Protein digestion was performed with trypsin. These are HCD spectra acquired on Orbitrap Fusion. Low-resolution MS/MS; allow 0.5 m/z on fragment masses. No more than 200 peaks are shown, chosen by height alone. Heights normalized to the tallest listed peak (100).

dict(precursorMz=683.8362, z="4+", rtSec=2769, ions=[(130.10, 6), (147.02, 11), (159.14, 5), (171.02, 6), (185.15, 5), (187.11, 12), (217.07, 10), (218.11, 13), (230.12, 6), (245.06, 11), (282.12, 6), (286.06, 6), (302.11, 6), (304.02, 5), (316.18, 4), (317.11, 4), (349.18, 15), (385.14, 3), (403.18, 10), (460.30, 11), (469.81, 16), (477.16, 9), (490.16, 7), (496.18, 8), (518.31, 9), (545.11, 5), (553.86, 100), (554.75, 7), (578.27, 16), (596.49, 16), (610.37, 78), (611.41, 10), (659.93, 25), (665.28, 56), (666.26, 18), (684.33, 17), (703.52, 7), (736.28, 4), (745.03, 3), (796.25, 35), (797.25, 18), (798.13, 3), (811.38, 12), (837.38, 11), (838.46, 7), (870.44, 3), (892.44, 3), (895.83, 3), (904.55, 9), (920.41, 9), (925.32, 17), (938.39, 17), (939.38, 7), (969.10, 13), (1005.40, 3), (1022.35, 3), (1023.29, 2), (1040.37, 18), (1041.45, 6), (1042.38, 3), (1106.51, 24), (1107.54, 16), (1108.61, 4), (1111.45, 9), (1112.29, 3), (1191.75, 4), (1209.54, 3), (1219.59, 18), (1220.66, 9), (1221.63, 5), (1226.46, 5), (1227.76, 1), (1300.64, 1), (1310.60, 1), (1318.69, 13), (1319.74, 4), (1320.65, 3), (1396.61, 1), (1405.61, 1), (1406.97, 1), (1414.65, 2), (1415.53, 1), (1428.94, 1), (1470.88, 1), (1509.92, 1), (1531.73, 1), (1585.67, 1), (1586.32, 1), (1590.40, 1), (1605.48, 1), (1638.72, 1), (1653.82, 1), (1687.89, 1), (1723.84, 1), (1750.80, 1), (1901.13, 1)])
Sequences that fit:
1. LTHRLTDTPAIVSTDADEMSTQMAK (confidence 99%)
Mods: none; Formula: C113H190N32O42S2; Theoretical neutral mass: 2731.3157 Da; Precursor error: +0.0 ppm; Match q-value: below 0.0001; Observed mass: 2731.316 Da
Ions assigned: 130.10 [y1-NH3] | 147.02 [y1] | 187.11 [a2] | 218.11 [y2] | 349.18 [y3] | 469.81 [b8^2] | 477.16 [y4] | 490.16 [b4-H2O] | 518.31 [b9^2] | 553.86 [b10^2] | 578.27 [y5] | 610.37 [b11^2] | 659.93 [b12^2] | 665.28 [y6] | 666.26 [y6 M+1] | 703.52 [b13^2] | 745.03 [b14-H2O^2] | 796.25 [y7] | 797.25 [y7 M+1] | 811.38 [b15^2] | 837.38 [b7] | 838.46 [b7 M+1] | 904.55 [b17^2] | 920.41 [b8-H2O] | 925.32 [y8] | 938.39 [b8] | 969.10 [b18^2] | 1022.35 [y9-H2O] | 1023.29 [y9-H2O M+1] | 1040.37 [y9] | 1041.45 [y9 M+1] | 1106.51 [b10] | 1107.54 [b10 M+1] | 1111.45 [y10] | 1112.29 [y10 M+1] | 1219.59 [b11] | 1220.66 [b11 M+1] | 1226.46 [y11] | 1318.69 [b12] | 1319.74 [b12 M+1] | 1405.61 [b13] | 1414.65 [y13] | 1415.53 [y13 M+1]